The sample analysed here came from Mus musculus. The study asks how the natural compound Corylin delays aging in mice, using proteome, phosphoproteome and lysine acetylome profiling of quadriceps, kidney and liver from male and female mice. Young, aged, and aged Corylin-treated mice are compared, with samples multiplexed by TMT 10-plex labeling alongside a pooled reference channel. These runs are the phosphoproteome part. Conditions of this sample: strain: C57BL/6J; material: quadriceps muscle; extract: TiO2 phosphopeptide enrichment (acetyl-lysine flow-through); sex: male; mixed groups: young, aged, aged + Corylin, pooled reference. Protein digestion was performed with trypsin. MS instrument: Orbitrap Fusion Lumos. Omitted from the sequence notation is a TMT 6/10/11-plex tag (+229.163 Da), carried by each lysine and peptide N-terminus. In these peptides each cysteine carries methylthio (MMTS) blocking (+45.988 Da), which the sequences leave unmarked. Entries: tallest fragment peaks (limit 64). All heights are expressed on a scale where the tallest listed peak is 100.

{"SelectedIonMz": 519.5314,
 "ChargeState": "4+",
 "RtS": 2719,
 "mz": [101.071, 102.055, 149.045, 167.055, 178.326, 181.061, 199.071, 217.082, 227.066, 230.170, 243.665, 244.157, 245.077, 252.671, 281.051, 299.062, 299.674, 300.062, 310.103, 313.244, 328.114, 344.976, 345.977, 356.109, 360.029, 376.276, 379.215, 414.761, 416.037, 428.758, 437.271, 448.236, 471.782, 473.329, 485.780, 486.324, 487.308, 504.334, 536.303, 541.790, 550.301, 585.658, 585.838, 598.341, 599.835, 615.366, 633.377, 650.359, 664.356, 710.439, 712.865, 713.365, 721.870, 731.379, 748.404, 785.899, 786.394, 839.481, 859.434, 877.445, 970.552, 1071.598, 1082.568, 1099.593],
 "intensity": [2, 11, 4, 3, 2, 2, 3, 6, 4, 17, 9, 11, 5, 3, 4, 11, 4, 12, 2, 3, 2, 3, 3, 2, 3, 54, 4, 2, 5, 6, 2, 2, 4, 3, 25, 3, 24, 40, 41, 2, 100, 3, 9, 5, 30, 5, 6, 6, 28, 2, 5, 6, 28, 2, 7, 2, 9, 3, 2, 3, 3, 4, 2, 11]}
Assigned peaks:
y1 376.28
y2 504.33
y2(2+) 252.67
y3 633.38
y4 748.40
y5 877.45
b5(2+) 428.76
b6 970.55
b6(2+) 485.78
b7 1099.59
b7(2+) 550.30
b8(2+) 599.84
b9(2+) 664.36
b10(2+) 721.87
b11(2+) 786.39
y2-18 486.32
y2-17 487.31
y2-17(2+) 244.16
y3-18 615.37
y5-18 859.43
b4-17 710.44
b5-17 839.48
b7-17 1082.57
b7-17(2+) 541.79
b10-18(2+) 712.87
a7 1071.60
internal EN(deam)-28 217.08
internal EN(deam)-18 227.07
internal EN(deam) 245.08
Q immonium 101.07
E immonium 102.06
tag ion 230.17
b10-18(2+) isotope 713.37
Best hit: VRELENEVEN(deam)EQK, probability 99%
Monoisotopic mass: 2074.0948 Da
Matched intensity: 74%
Bonds covered: 8 of 12
Organism: Mus musculus
Precursor neutral mass: 2074.096 Da
Order taken from the database: V1-E5